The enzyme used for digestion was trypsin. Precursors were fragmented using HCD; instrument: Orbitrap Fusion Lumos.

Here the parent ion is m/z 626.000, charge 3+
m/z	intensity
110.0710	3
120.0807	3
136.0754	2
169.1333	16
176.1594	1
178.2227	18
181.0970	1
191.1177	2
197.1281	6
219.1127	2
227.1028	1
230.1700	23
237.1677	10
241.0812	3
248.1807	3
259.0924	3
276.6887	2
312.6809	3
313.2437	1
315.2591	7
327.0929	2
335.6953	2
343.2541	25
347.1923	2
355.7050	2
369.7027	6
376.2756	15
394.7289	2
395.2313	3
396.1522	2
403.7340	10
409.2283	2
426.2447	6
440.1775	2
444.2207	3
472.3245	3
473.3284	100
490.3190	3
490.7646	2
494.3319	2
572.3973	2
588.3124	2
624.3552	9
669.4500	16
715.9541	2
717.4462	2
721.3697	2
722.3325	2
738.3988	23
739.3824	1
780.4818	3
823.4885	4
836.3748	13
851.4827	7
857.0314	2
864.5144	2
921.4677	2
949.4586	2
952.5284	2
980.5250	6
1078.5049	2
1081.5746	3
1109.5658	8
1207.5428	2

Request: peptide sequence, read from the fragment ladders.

The 3+ precursor at m/z 626.000 corresponds to a neutral mass of 1874.978 Da.

y ions in order from the C-terminus, measured from water plus a proton (19.018):
y1 376.2756: +357.2578 = K(+229.16)
y2 473.3284: +97.0528 = P
y3 572.3973: +99.0689 = V
y4 669.4500: +97.0527 = P
Subtracting the last y ion from MH+: 1206.54 = a gap that this step does not resolve

With a proton (1.007) as the starting point, the b ladder from the N-terminus reads:
b1 343.2541: +342.2468 = L/I with the terminal +229.16
b? 722.3325: +379.0784 = a gap that this step does not resolve
b? 836.3748: +114.0423 = N
b? 949.4586: +113.0838 = L/I
b? 1078.5049: +129.0463 = E
b? 1207.5428: +129.0379 = E

The steps fix [TMT6plex]-L[379.0784]NLEEPVPK[TMT6plex], where a mass stands for residues that they leave open. Mass does not tell L from I, so L stands for either.

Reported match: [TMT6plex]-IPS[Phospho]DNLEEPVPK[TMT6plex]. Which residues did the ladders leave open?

379.0784: PS[Phospho]D, 379.078 by calculation
Calculated mass 1874.980 Da; observed 1874.978 Da.

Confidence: near certain, 99%
Peak annotations: 376.28 (y1), 473.33 (y2), 237.17 (y2 2+), 572.40 (y3), 669.45 (y4), 343.25 (b1), 722.33 (b4), 836.37 (b5), 949.46 (b6), 1078.50 (b7), 1207.54 (b8), 780.48 (y5-H2O), 624.36 (b4-H3PO4), 738.40 (b5-H3PO4), 851.48 (b6-H3PO4), 980.53 (b7-H3PO4), 1109.57 (b8-H3PO4), 315.26 (a1), 921.47 (a6), 169.13 (int PV-CO), 197.13 (int PV), 227.10 (int EP), 241.08 (int EE-H2O), 259.09 (int EE), 230.17 (tag ion)